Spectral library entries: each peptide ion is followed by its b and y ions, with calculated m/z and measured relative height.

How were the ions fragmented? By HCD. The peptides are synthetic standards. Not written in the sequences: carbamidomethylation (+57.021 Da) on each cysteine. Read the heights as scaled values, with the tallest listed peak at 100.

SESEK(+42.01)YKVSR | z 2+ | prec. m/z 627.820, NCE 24
[175.119,7.00] "y1+"
[217.082,16.00] "b2+"
[262.151,17.00] "y2+"
[304.114,6.00] "b3+"
[361.219,20.00] "y3+"
[411.745,8.00] "y6++"
[476.267,8.00] "y7++"
[489.314,16.00] "y4+"
[519.783,100.00] "y8++"
[584.304,9.00] "y9++"
[603.262,7.00] "b5+"
[652.378,27.00] "y5+"
[766.325,7.00] "b6+"
[822.483,14.00] "y6+"
[951.526,6.00] "y7+"
[993.489,12.00] "b8+"
[1038.558,27.00] "y8+"
[1080.521,5.00] "b9+"

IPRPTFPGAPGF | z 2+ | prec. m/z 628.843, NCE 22
[166.086,1.00] "y1+"
[320.160,87.99] "y3+"
[367.245,2.00] "b3+"
[391.198,2.00] "y4+"
[433.748,1.00] "b8++"
[469.266,5.00] "b9++"
[517.793,3.00] "b10++"
[545.272,12.00] "y6+"
[546.303,6.00] "b11++"
[572.301,4.00] "y11++"
[712.414,14.00] "b6+"
[866.488,3.00] "b8+"
[890.441,1.00] "y9+"
[937.525,100.00] "b9+"
[1091.600,1.00] "b11+"

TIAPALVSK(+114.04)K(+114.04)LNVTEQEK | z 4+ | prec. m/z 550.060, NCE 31
[147.113,18.01] "y1+"
[215.139,66.02] "b2+"
[276.155,12.00] "y2+"
[286.176,18.99] "b3+"
[383.229,4.00] "b4+"
[404.214,11.00] "y3+"
[454.266,27.00] "b5+"
[533.257,21.00] "y4+"
[567.350,26.00] "b6+"
[601.822,10.00] "y9++"
[634.304,87.99] "y5+"
[638.021,77.98] "y15+++"
[641.362,4.00] "b16+++"
[661.701,43.99] "y16+++"
[722.891,31.01] "y10++"
[733.373,35.01] "y6+"
[766.407,100.00] "y11++"
[815.942,74.02] "y12++"
[847.416,50.98] "y7+"
[872.484,34.01] "y13++"
[908.002,48.00] "y14++"
[956.529,17.00] "y15++"
[960.500,26.00] "y8+"
[1202.638,11.00] "y9+"

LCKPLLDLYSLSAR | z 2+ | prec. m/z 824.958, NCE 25
[175.119,3.00] "y1+"
[246.156,1.00] "y2+"
[274.122,52.00] "b2+"
[333.188,3.00] "y3+"
[402.217,13.00] "b3+"
[499.270,2.00] "b4+"
[533.304,5.00] "y5+"
[612.354,3.00] "b5+"
[624.353,6.00] "y11++"
[688.401,36.01] "y12++"
[696.367,5.00] "y6+"
[725.438,5.00] "b6+"
[768.416,8.00] "y13++"
[809.452,9.00] "y7+"
[840.465,4.00] "b7+"
[924.479,15.00] "y8+"
[953.549,1.00] "b8+"
[1037.563,8.00] "y9+"
[1116.612,2.00] "b9+"
[1150.647,4.00] "y10+"
[1247.699,100.00] "y11+"
[1375.794,7.00] "y12+"

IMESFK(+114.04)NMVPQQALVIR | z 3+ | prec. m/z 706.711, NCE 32
[175.119,6.00] "y1+"
[245.132,10.00] "b2+"
[288.203,3.00] "y2+"
[374.174,3.00] "b3+"
[387.271,4.00] "y3+"
[414.259,2.00] "y7++"
[461.206,2.00] "b4+"
[462.785,21.00] "y8++"
[500.355,5.00] "y4+"
[571.393,10.00] "y5+"
[608.275,1.00] "b5+"
[699.451,16.00] "y6+"
[827.510,8.00] "y7+"
[850.413,2.00] "b6+"
[924.562,100.00] "y8+"
[964.456,3.00] "b7+"
[1023.631,6.00] "y9+"
[1095.496,3.00] "b8+"
[1154.671,2.00] "y10+"
[1194.565,2.00] "b9+"
[1268.714,4.00] "y11+"